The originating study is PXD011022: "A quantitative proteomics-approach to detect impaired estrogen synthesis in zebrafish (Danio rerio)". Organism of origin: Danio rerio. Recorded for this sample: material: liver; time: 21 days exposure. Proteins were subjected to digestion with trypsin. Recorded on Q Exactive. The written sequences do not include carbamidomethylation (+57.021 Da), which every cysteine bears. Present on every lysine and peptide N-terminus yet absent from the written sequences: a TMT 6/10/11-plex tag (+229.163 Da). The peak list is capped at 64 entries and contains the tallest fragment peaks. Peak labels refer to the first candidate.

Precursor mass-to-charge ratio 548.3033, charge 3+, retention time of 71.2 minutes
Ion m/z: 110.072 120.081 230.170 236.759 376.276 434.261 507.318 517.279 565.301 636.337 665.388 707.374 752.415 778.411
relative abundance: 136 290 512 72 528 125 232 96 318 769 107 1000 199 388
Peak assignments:
mz,ion
376.276,y1 +K
507.318,y2 +M
665.388,y4 +GT
752.415,y5 +S
434.261,b2 +FG
565.301,b3 +M
636.337,b4 +A
707.374,b5 +A
778.411,b6 +A
120.081,immonium F
230.170,intact tag
Sequence: FGMAAALSGTMK
Match confidence: 99%
Modifications: only the fixed ones
Theoretical neutral mass: 1641.8988 Da
Backbone bonds with an ion: 9 of 11
Observed mass: 1641.888 Da